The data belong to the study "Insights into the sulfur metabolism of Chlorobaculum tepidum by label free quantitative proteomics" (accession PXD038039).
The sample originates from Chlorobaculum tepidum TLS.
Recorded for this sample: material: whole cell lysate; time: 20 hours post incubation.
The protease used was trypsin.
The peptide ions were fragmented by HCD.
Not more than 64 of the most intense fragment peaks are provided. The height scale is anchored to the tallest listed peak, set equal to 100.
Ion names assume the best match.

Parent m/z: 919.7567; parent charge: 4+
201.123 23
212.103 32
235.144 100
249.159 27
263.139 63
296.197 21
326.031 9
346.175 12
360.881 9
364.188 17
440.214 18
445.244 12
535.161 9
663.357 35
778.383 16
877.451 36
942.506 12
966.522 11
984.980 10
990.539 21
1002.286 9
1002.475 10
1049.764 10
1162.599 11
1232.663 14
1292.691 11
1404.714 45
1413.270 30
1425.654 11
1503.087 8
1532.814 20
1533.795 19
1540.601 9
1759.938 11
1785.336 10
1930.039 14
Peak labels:
  663.357 y_5
  778.383 y_6 +D
  877.451 y_7 +V
  990.539 y_8 +L
  1232.663 y_10 +EL
  1404.714 y_12 +GD
  1532.814 y_13 +K
  1759.938 y_15 +NI
  1930.039 y_17 +AV
  263.139 b_2 +YV
  445.244 b_4-18
  235.144 a_2
  201.123 internal-LS
  212.103 internal-PN
  346.175 internal-SLY-18
  364.188 internal-SLY
  440.214 internal-PNVE
Putative peptide: YVLSLYLPNVEVDKLAVNIKGDELLVDINNFR
Estimated confidence: probable
Modifications: none | Elemental formula: C169H271N41O50 | Calculated monoisotopic mass: 3674.9923 Da | Mass error: +1.5 ppm | Bond coverage: 10 of 31 | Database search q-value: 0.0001 | Organism: Chlorobaculum tepidum | Precursor neutral mass: 3674.998 Da